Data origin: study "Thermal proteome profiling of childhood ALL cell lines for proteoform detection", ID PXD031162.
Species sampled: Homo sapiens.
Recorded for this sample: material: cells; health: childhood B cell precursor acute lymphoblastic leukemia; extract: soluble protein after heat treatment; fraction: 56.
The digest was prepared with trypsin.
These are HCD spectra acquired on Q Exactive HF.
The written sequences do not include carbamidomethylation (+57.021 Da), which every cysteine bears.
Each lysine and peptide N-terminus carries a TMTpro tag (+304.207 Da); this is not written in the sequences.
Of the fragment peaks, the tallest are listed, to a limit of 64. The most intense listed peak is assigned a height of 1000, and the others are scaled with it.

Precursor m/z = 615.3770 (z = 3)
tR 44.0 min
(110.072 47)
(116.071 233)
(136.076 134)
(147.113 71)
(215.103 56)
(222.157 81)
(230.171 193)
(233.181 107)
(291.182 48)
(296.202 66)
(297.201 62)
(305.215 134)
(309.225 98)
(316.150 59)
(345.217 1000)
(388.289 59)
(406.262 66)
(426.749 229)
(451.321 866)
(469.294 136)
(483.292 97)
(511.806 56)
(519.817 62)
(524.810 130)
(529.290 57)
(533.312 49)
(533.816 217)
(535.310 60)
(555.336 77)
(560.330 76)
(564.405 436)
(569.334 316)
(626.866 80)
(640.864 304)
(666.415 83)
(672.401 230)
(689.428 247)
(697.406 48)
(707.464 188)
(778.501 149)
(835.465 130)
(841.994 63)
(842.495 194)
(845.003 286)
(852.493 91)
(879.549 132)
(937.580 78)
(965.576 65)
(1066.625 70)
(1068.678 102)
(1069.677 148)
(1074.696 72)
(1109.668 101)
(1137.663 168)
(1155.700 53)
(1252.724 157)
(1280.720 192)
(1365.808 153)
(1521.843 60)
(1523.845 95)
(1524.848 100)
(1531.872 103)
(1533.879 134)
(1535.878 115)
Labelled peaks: y1+ +K (451.321) | y2+ +I (564.405) | y3+ +E(+14.02) (707.464) | y4+ +A (778.501) | y5+ +T (879.549) | y7+ +YI (1155.700) | b3+ +RLD (689.428) | b3++ (345.217) | b4+ +Y (852.493) | b4++ (426.749) | b5+ +I (965.576) | b5++ (483.292) | b6+ +T (1066.625) | b6++ (533.816) | b7+ +A (1137.663) | b7++ (569.334) | b8+ +E(+14.02) (1280.720) | b8++ (640.864) | b9++ +I (697.406) | y8-H2O+ (1252.724) | y8-H2O++ (626.866) | y9-H2O+ (1365.808) | b3-NH3+ (672.401) | b4-NH3+ (835.465) | b6-H2O++ (524.810) | b7-H2O++ (560.330) | a5+ (937.580) | a7+ (1109.668) | int. AE(+14.02) (215.103) | int. TAE(+14.02) (316.150) | immonium Y (136.076) | cleaved tag (305.215)
Match: RLDYITAE(+14.02)IK
Probability correct: 0.90
Molecular formula: C72[13C]14H144N16[15N]4O23 | Theoretical neutral mass: 1843.1064 Da | Cleavages seen: 7 of 9 | Protein's organism: Homo sapiens | Order not fixed by the main ion series: R1-D3